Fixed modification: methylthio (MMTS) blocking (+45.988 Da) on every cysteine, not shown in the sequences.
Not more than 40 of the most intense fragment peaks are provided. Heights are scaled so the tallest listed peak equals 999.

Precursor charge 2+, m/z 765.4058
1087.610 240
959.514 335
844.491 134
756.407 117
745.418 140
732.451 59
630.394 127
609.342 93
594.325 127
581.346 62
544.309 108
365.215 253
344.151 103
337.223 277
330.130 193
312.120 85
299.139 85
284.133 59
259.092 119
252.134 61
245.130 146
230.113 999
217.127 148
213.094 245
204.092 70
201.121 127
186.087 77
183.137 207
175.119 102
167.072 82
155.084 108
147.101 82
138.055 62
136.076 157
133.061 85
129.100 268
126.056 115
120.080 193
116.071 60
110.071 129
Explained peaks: 175.12 y1 +R, 630.39 y6, 745.42 y7 +D, 844.49 y8 +V, 959.51 y9 +D, 1087.61 y10 +K, 544.31 y10^2+, 259.09 b2 +EE, 330.13 b3 +A, 312.12 b3-18, 756.41 parent-18^2+
Interpretation: EEAIKDVDVSGVLR (strong)
Theoretical neutral mass: 1528.8097 Da
Error: -8.3 ppm
Explained intensity: 27%
Bonds covered: 8 of 13
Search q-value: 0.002
Source protein: Major outer membrane protein (porA, P80672)
Observed mass: 1528.797 Da
Residues whose order the peaks leave open: V9-L13

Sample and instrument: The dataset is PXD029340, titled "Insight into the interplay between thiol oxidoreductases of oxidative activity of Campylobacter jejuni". The sample is from Campylobacter jejuni subsp. jejuni 81116. Periplasmic extracts (TSE osmotic shock), TCA precipitation, TCEP reduction, MMTS blocking, trypsin digestion, Oasis SPE; nanoAcquity UPLC BEH C18 (160 min ACN gradient) coupled to Q Exactive; pooled samples also measured in three m/z ranges. Sample conditions: strain: 81116; genome: CP000814; material: cells; extract: periplasmic proteins (osmotic shock, TCA precipitation); medium: BHI with 5% fetal bovine serum; time: 16-18 h; setting: microaerobic, 37 °C. Digestion enzyme: trypsin. Instrument of acquisition: Q Exactive.